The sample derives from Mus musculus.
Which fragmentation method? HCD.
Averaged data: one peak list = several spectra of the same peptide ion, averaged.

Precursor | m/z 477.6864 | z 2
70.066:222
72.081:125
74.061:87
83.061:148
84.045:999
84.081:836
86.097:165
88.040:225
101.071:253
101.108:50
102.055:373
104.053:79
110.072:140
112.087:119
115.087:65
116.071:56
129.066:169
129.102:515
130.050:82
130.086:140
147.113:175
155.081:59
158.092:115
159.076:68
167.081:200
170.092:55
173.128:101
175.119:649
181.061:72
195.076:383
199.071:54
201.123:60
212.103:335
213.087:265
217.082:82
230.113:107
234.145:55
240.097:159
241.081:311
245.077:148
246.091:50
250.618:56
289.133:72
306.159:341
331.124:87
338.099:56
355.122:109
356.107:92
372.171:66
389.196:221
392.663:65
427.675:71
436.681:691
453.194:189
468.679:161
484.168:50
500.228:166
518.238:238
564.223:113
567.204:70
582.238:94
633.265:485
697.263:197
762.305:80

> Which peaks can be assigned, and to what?
175.12  y1 +R
306.16  y2 +M
453.19  y3 +M[+15.9949]
582.24  y4 +E
697.26  y5 +D
158.09  y1-NH3
289.13  y2-NH3
389.20  y3-CH4SO
518.24  y4-CH4SO
564.22  y4-H2O
633.27  y5-CH4SO
762.31  y6-CH4SO
240.10  b2-H2O
241.08  b2-NH3
355.12  b3-H2O
356.11  b3-NH3
484.17  b4-H2O
101.07  a1
230.11  a2
468.68  p-H2O²⁺
84.05  Imm-E-H2O
88.04  Imm-D
102.06  Imm-E
104.05  Imm-M
112.09  Imm-R-NH3

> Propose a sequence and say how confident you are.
{"QEDEM[+15.9949]MR": "very likely"}

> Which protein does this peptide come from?
Actin-related protein 2/3 complex subunit 3 (Arpc3, Q9JM76), residues 124 to 130.